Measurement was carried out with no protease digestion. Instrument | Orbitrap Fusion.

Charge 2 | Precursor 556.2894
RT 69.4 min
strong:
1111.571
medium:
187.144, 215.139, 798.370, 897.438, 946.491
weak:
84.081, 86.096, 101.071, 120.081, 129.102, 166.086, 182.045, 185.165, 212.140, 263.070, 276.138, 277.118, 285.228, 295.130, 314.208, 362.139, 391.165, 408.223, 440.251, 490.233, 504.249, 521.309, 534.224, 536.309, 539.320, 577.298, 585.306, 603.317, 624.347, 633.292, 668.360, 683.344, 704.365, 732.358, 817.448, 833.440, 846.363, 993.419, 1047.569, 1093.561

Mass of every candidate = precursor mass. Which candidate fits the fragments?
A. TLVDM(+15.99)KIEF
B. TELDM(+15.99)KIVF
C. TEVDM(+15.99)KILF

TLVDM(+15.99)KIEF, candidate A. The number of matched b and y ions is 11 for A, 2 for B and 2 for C.

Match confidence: 99%
What each peak is: 1111.571 prec, 187.144 a2, 897.438 y7, 946.491 b8, 215.139 b2, 798.370 y6, 86.096 immonium L/I, 817.448 b7, 166.086 y1, 120.081 immonium F, 277.118 y2-H2O, 683.344 y5, 276.138 internal M(+15.99)K, 833.440 y7-CH4SO, 263.070 internal DM(+15.99), 504.249 internal DM(+15.99)KI, 536.309 y4, 314.208 b3, 84.081 immonium K-NH3, 490.233 internal VDM(+15.99)K, 362.139 internal VDM(+15.99), 391.165 internal DM(+15.99)K, 704.365 b6, 295.130 y2